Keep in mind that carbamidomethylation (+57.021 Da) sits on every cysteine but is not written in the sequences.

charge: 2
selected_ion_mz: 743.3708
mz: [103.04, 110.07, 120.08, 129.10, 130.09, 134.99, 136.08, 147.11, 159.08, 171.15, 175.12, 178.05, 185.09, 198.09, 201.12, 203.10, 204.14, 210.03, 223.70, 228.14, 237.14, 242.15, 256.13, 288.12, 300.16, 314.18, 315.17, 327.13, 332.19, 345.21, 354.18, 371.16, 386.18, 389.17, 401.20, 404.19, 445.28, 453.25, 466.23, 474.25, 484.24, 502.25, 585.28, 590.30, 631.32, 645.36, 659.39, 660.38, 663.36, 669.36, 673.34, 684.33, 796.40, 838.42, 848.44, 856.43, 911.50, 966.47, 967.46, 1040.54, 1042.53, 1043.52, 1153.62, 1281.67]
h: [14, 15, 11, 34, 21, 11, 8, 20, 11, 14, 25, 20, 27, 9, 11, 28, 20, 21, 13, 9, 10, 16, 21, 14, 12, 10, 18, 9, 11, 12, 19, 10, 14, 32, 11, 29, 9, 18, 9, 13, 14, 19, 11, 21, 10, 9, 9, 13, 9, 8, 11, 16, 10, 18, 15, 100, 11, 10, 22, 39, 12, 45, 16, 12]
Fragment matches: 110.07: immonium H | 120.08: immonium F | 185.09: b2-H2O+ | 203.10: b2+ | 256.13: b3-H2O+ | 288.12: internal TAD | 300.16: internal ADL | 354.18: internal QPQ | 371.16: b4-H2O+ | 386.18: y3-H2O+ | 389.17: b4+ | 404.19: y3+ | 453.25: internal PQQV | 474.25: a5+ | 484.24: b5-H2O+ | 502.25: b5+ | 590.30: internal PQQVH | 631.32: y5+ | 684.33: y12-NH3++ | 838.42: y7-H2O+ | 856.43: y7+ | 967.46: y8-NH3+
Sequences that fit: {"TTADLQPQQVHTF": "very strong"}
Modifications: none
Mass error: +0.7 ppm
Bond coverage: 6 of 12
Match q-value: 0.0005
Protein match: Exportin-1 (CRM1, P30822)
Location: 632-644
Organism: Saccharomyces cerevisiae
Neutral mass: 1484.727 Da
Specificity: one end was not made by the enzyme
Order taken from the database: A3-D4, P7-Q8, Q9-V10, H11-F13

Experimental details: The study's record names Chlamydomonas reinhardtii and Saccharomyces cerevisiae. Conditions of this sample: material: cell lysate; medium: full medium with 2% glucose; extract: GFP-Trap co-immunoprecipitation, on-bead tryptic digest. Digestion protease: trypsin. Which instrument? Q Exactive HF. Peaks come from MaxQuant's processed lists, in which most multiply charged fragments are given as 1+.